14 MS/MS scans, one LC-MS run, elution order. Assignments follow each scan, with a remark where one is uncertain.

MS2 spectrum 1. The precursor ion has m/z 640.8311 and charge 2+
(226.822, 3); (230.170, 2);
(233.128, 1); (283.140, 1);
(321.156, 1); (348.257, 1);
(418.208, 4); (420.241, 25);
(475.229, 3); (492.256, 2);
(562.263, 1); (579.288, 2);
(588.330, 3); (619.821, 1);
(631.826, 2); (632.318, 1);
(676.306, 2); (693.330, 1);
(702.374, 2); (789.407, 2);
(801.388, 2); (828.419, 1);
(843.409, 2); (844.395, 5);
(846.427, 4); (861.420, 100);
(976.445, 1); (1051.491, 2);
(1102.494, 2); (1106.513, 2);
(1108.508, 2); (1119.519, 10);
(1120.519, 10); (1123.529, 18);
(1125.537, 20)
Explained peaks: 283.140 is int(PAN), 321.156 is y(2)-NH3, 418.208 is y(3)-NH3, 420.241 is b(1), 475.229 is y(4)-NH3, 492.256 is y(4), 562.263 is y(5)-NH3, 579.288 is y(5), 588.330 is b(3), 631.826 is p-H2O^2, 632.318 is p-NH3^2, 676.306 is y(6)-NH3, 693.330 is y(6), 702.374 is b(4), 789.407 is b(5), 828.419 is b(6)-H2O, 843.409 is y(8)-H2O, 844.395 is y(8)-NH3, 846.427 is b(6), 861.420 is y(8)
Peptide: (tmtpro)-DPANSGPYR
How sure: 99%

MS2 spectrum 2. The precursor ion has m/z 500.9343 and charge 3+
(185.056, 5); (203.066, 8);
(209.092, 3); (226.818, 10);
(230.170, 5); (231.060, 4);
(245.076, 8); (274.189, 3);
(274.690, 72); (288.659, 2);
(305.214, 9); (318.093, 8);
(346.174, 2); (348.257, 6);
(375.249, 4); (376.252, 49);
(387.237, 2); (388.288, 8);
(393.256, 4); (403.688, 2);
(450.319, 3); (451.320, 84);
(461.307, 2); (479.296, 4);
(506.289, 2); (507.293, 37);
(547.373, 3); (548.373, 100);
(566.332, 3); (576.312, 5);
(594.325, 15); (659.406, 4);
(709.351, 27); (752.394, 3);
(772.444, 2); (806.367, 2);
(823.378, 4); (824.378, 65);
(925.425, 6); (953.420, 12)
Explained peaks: 185.056 is int(SD-H2O), 203.066 is int(SD), 231.060 is int(DD), 245.076 is int(DE), 274.690 is y(2)^2, 305.214 is tag ion, 318.093 is int(SDD), 348.257 is a(1), 376.252 is b(1), 451.320 is y(1), 479.296 is a(2), 507.293 is b(2), 548.373 is y(2), 566.332 is a(3), 576.312 is b(3)-H2O, 594.325 is b(3), 659.406 is y(3)-H2O, 709.351 is b(4), 806.367 is b(5)-H2O, 824.378 is b(5), 925.425 is a(6), 953.420 is b(6)
Peptide: (tmtpro)-AMSDDEPK(tmtpro)
How sure: 99%

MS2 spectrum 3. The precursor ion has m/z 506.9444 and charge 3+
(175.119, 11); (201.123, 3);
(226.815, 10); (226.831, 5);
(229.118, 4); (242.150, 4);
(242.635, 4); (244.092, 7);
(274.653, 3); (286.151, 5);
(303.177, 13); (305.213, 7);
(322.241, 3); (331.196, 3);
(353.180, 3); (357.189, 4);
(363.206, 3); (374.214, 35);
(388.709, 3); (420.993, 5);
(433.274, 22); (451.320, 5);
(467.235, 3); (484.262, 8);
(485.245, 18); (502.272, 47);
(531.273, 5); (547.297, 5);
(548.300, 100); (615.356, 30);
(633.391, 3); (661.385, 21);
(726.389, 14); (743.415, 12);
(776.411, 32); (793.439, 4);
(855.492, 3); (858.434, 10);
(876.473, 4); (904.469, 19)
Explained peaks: 175.119 is y(1), 201.123 is int(DL-CO), 229.118 is int(DL), 242.150 is int(QL), 244.092 is int(DQ), 286.151 is y(3)-NH3, 303.177 is y(3), 305.213 is tag ion, 357.189 is y(4)-NH3, 374.214 is y(4), 433.274 is b(1), 485.245 is y(5)-NH3, 502.272 is y(5), 531.273 is b(2)-NH3, 548.300 is b(2), 615.356 is y(6), 633.391 is a(3), 661.385 is b(3), 726.389 is y(7)-NH3, 743.415 is y(7), 776.411 is b(4), 858.434 is y(8), 876.473 is a(5), 904.469 is b(5)
Peptide: (tmtpro)-QDLDQLQAGAR
How sure: 99%

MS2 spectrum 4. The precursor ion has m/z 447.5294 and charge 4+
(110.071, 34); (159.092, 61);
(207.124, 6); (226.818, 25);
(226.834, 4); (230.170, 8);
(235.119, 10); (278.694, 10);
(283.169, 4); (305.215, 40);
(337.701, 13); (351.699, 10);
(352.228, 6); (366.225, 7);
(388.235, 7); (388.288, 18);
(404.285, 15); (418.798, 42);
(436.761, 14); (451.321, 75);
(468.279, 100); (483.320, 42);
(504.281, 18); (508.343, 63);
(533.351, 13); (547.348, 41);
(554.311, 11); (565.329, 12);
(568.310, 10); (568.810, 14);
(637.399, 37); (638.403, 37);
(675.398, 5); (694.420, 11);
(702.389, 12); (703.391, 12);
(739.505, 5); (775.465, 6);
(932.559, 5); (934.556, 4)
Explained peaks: 159.092 is Imm-W, 305.215 is tag ion, 404.285 is b(1), 418.798 is b(2)^2, 451.321 is y(1), 483.320 is b(3)^2, 508.343 is y(2), 547.348 is b(4)^2, 694.420 is y(3)
Peptide: (tmtpro)-VK(tmtpro)EQWGK(tmtpro)
How sure: 99%

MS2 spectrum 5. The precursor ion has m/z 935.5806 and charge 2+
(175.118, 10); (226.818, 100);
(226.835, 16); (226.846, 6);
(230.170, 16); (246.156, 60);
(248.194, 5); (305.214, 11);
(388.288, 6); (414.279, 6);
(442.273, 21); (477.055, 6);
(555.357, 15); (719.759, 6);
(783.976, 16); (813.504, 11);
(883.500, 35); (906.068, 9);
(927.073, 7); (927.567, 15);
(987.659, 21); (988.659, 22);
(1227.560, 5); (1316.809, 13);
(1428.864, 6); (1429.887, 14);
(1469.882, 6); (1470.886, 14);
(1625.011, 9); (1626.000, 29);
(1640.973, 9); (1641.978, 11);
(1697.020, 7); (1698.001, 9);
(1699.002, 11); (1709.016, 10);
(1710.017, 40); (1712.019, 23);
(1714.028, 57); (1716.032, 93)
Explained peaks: 175.118 is y(1), 246.156 is y(2), 305.214 is tag ion, 414.279 is a(1), 442.273 is b(1), 555.357 is b(2), 883.500 is y(9), 927.073 is p-NH3^2, 927.567 is p-NH3^2 isotope, 987.659 is b(3), 988.659 is b(3) isotope, 1625.011 is b(10)
Peptide: (tmtpro)-HLK(tmtpro)PIALAGDAR
How sure: 90%

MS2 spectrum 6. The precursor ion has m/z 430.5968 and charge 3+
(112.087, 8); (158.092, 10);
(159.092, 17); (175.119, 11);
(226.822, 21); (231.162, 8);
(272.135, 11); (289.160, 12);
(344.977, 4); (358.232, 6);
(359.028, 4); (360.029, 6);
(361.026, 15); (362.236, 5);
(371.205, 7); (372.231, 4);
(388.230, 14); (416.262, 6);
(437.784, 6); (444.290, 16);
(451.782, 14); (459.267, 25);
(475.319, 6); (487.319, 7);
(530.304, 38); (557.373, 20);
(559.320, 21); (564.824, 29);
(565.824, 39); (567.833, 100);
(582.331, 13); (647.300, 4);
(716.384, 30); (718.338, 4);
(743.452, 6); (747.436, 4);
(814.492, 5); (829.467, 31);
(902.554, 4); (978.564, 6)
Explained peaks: 112.087 is Imm-R-NH3, 158.092 is y(1)-NH3, 159.092 is Imm-W, 175.119 is y(1), 231.162 is b(1)^2, 272.135 is y(3)-NH3, 289.160 is y(3), 371.205 is y(4)-NH3, 372.231 is b(3)-NH3^2, 388.230 is y(4), 416.262 is b(4)^2, 451.782 is b(5)^2, 459.267 is y(5), 530.304 is y(6), 557.373 is b(2)-NH3, 716.384 is y(7), 743.452 is b(3)-NH3, 814.492 is b(4)-NH3, 829.467 is y(8), 902.554 is b(5)
Peptide: (tmtpro)-RIWAAVGGR
How sure: 50%
Other possibilities: (tmtpro)-RLWAAVGGR [50%]

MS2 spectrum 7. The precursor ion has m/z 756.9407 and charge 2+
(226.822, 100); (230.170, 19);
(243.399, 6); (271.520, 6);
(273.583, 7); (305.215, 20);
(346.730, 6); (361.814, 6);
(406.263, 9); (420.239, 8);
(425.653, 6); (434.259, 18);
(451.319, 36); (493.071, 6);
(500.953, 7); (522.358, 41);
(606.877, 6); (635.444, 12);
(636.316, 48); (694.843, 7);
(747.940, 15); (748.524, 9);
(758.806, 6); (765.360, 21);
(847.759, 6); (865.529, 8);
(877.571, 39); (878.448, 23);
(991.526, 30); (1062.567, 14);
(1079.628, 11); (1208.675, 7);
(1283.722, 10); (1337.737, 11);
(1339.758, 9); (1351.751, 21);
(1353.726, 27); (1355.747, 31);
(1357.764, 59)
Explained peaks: 305.215 is tag ion, 406.263 is a(1), 434.259 is b(1), 451.319 is y(1), 522.358 is y(2), 635.444 is y(3), 636.316 is b(3), 747.940 is p-H2O^2, 748.524 is y(4), 765.360 is b(4), 877.571 is y(5), 878.448 is b(5), 991.526 is b(6), 1062.567 is b(7), 1079.628 is y(7)
Peptide: (tmtpro)-ESDELIAK(tmtpro)
How sure: 99%

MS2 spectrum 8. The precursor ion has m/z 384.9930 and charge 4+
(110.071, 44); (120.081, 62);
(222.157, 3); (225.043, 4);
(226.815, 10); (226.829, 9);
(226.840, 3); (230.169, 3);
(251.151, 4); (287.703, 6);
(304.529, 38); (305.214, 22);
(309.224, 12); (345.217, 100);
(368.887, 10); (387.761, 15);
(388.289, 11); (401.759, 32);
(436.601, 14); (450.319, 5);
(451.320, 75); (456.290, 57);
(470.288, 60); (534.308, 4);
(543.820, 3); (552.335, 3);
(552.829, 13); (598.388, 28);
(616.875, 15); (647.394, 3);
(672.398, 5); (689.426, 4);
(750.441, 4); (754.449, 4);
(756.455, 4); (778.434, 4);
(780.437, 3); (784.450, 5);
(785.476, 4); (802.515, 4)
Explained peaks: 110.071 is Imm-H, 120.081 is Imm-F, 251.151 is int(LH), 287.703 is b(2)^2, 305.214 is tag ion, 345.217 is b(3)^2, 401.759 is b(4)^2, 451.320 is y(1), 470.288 is b(5)^2, 543.820 is b(6)^2, 598.388 is y(2), 672.398 is b(3)-NH3, 689.426 is b(3), 785.476 is b(4)-NH3, 802.515 is b(4)
Peptide: (tmtpro)-IRDLHFK(tmtpro)
How sure: 99%

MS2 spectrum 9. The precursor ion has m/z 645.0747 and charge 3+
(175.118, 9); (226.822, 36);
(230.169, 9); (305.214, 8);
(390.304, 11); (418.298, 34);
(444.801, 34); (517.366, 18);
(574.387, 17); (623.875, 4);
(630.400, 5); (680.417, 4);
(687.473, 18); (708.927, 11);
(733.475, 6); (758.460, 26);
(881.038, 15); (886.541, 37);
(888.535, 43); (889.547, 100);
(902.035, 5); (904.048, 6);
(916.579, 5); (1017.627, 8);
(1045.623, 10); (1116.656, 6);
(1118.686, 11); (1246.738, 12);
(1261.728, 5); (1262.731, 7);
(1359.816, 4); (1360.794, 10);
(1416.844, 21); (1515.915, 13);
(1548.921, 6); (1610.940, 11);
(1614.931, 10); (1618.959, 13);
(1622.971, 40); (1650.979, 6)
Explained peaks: 175.118 is y(1), 305.214 is tag ion, 390.304 is a(1), 418.298 is b(1), 444.801 is y(5)^2, 517.366 is b(2), 574.387 is b(3), 623.875 is y(8)^2, 680.417 is y(9)^2, 687.473 is b(4), 708.927 is y(10)^2, 758.460 is y(11)^2, 916.579 is b(6), 1017.627 is y(6), 1045.623 is b(7), 1116.656 is b(8), 1118.686 is y(7), 1246.738 is y(8), 1359.816 is y(9), 1416.844 is y(10), 1515.915 is y(11)
Peptide: (tmtpro)-IVGLQTEAPLK(tmtpro)R
How sure: 99%

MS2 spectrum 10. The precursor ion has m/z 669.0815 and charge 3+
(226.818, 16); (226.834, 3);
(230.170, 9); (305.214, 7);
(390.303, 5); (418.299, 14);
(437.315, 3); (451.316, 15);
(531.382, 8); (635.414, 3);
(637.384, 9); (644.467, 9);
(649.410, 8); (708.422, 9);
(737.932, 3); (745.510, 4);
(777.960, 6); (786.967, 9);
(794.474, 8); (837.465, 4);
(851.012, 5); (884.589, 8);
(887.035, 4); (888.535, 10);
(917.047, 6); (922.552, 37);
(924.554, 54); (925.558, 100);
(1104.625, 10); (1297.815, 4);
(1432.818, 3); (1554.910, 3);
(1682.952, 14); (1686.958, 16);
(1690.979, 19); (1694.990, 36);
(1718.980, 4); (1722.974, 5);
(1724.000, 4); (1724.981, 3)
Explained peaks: 305.214 is tag ion, 390.303 is a(1), 418.299 is b(1), 451.316 is y(1), 531.382 is b(2), 637.384 is y(3), 644.467 is b(3), 649.410 is b(9)^2, 708.422 is y(4), 737.932 is y(11)^2, 745.510 is b(4), 777.960 is b(12)^2, 794.474 is y(12)^2, 837.465 is y(5), 884.589 is b(5)-NH3, 1104.625 is y(8), 1297.815 is b(9), 1554.910 is b(12)
Peptide: (tmtpro)-ILLTRPAVEAGEK(tmtpro)
How sure: 99%

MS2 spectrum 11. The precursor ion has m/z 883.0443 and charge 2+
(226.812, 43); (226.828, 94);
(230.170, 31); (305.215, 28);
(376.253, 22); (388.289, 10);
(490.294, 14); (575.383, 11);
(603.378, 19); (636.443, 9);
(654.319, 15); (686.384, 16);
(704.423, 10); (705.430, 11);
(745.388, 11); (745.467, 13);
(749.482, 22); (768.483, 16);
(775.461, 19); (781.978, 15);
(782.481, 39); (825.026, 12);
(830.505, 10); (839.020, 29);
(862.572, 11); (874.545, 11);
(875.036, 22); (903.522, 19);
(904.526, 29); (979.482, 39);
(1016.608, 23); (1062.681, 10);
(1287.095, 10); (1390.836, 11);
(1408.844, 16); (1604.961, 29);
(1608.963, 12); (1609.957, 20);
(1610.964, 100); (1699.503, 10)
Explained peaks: 305.215 is tag ion, 376.253 is b(1), 490.294 is b(2), 575.383 is a(3), 603.378 is b(3), 704.423 is b(4), 749.482 is y(4), 775.461 is b(5), 781.978 is b(9)^2, 862.572 is y(5), 874.545 is p-NH3^2, 903.522 is b(6), 1016.608 is b(7)
Peptide: (tmtpro)-ANLTAQINK(tmtpro)LA
How sure: 99%

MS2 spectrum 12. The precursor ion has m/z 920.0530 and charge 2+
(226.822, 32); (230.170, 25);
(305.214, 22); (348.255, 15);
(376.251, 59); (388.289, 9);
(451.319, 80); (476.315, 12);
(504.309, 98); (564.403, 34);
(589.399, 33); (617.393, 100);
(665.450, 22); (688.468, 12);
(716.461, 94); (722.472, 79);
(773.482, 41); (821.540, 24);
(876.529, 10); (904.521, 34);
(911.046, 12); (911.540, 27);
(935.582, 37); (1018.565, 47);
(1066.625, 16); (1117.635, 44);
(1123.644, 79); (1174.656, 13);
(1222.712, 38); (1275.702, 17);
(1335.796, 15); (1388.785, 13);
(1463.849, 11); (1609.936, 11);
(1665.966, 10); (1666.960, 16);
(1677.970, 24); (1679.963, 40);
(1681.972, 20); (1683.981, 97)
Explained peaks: 305.214 is tag ion, 348.255 is a(1), 376.251 is b(1), 451.319 is y(1), 476.315 is a(2), 504.309 is b(2), 564.403 is y(2), 589.399 is a(3), 617.393 is b(3), 665.450 is y(3), 688.468 is a(4), 716.461 is b(4), 722.472 is y(4), 773.482 is b(5), 821.540 is y(5), 876.529 is a(6), 904.521 is b(6), 911.046 is p-H2O^2, 911.540 is p-NH3^2, 935.582 is y(6), 1018.565 is b(7), 1066.625 is y(7), 1117.635 is b(8), 1123.644 is y(8), 1174.656 is b(9), 1222.712 is y(9), 1275.702 is b(10), 1335.796 is y(10), 1388.785 is b(11), 1463.849 is y(11)
Peptide: (tmtpro)-AQIVGMNVGTLK(tmtpro)
How sure: 99%

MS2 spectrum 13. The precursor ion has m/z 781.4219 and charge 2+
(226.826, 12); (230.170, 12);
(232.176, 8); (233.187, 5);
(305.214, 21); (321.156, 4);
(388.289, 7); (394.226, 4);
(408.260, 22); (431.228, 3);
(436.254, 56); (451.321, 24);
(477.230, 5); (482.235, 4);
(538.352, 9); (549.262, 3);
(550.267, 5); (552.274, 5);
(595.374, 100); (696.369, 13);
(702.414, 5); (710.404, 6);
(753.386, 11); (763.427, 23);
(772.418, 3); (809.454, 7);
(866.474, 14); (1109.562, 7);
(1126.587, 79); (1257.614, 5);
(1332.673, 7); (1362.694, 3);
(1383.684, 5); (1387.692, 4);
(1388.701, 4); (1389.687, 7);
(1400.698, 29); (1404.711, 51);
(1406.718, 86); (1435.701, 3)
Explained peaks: 305.214 is tag ion, 321.156 is y(2)-NH3, 408.260 is a(1), 431.228 is int(PYIG), 436.254 is b(1), 482.235 is y(4), 696.369 is b(3), 753.386 is y(7), 772.418 is p-H2O^2, 809.454 is b(4), 866.474 is b(5), 1109.562 is y(10)-NH3, 1126.587 is y(10)
Peptide: (tmtpro)-MPYIGLTGSYR
How sure: 99%

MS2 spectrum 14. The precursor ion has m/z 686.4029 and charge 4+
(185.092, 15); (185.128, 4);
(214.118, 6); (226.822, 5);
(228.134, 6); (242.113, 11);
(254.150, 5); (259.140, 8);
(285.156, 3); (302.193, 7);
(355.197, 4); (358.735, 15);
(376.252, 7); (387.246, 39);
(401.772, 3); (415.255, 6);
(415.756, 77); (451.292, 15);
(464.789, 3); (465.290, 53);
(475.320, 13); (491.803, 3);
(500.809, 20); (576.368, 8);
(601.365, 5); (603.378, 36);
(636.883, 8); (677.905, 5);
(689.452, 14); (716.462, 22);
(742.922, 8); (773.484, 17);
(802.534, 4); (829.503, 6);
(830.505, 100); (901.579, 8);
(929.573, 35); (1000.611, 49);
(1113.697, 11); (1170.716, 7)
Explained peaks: 576.368 is b(3), 601.365 is y(8)^2, 636.883 is y(9)^2, 689.452 is b(4), 742.922 is y(11)^2, 802.534 is b(5)
Peptide: (tmtpro)-TGILLANLGTPDAPTPEAVK(tmtpro)R
How sure: 90%

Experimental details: Cleaved with trypsin. For these measurements the instrument was Orbitrap Fusion Lumos.